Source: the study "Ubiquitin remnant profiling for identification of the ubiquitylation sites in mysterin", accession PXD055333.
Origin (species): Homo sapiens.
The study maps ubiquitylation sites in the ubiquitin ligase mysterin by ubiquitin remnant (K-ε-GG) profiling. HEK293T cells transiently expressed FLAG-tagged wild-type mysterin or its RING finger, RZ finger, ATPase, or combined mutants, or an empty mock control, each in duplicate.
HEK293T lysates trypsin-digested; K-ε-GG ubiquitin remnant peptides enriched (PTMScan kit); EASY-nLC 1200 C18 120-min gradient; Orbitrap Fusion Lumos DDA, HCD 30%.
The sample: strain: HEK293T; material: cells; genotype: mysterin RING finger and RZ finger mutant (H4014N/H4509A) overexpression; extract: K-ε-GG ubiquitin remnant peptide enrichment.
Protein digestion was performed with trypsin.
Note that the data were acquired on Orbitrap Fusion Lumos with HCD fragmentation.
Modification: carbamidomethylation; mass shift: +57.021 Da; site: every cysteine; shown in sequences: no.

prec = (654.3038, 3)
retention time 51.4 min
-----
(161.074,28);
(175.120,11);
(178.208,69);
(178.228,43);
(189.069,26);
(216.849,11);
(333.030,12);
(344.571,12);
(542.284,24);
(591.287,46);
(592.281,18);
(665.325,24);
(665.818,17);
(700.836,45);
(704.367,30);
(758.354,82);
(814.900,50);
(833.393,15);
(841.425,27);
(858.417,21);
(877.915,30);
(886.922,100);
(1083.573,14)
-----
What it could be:
1) GMGSLDAMDK(+114.04)HLSSQNR	0.99
Calculated monoisotopic mass: 1959.8891 Da
Share of listed intensity explained: 74%
Taxon: Homo sapiens
Observed mass: 1959.890 Da
Explained peaks: 886.922 = y15^2+; 758.354 = y12^2+; 814.900 = y13^2+; 591.287 = y5; 700.836 = y11^2+; 704.367 = y6; 877.915 = y15-H2O^2+; 161.074 = a2; 841.425 = y7; 189.069 = b2; 665.325 = y10^2+; 542.284 = y8^2+; 858.417 = y14^2+; 1083.573 = y8; 175.120 = y1